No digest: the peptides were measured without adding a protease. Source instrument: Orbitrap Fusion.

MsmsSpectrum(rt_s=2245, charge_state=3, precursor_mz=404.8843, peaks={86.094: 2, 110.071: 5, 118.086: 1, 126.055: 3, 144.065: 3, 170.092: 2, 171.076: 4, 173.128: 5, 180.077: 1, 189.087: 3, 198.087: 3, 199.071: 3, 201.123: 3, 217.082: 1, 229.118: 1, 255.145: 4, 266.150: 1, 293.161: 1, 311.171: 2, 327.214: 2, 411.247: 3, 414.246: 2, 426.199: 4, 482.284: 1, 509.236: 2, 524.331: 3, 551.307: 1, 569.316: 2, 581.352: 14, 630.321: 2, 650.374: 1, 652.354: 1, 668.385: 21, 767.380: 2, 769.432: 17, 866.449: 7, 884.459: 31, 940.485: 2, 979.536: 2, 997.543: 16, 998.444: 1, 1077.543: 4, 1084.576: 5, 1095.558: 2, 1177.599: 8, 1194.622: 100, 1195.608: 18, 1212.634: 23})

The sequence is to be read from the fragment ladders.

With a charge of 3+, the precursor at m/z 404.8843 amounts to 1211.631 Da as a neutral molecule.

Reading from the C-terminal end, the y series starts at water plus a proton (19.018):
y1 118.086: +99.068 = V
y2 255.145: +137.059 = H
y3 411.247: +156.102 = R
y4 524.331: +113.084 = L/I
y5 581.352: +57.021 = G
y6 668.385: +87.033 = S
y7 769.432: +101.047 = T
y8 884.459: +115.027 = D
y9 997.543: +113.084 = L/I
y10 1084.576: +87.033 = S
Subtracting the last y ion from MH+: 128.06 = Q

The spectrum matches QSLDTSGLRHV, whose calculated mass is 1211.626 Da. The ladders do not distinguish L from I.

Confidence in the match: 99%
Ions assigned: 118.086 y1; 255.145 y2; 411.247 y3; 524.331 y4; 581.352 y5; 668.385 y6; 769.432 y7; 884.459 y8; 997.543 y9; 1084.576 y10; 1095.558 b10; 650.374 y6-H2O; 866.449 y8-H2O; 979.536 y9-H2O; 198.087 b2-H2O; 199.071 b2-NH3; 311.171 b3-H2O; 426.199 b4-H2O; 940.485 b9-H2O; 1077.543 b10-H2O; 1212.634 precursor; 171.076 internal TS-H2O; 173.128 internal SL-CO; 189.087 internal TS; 201.123 internal SL; 217.082 internal DT; 229.118 internal LD; 327.214 internal GLR; 414.246 internal SGLR; 110.071 imm. H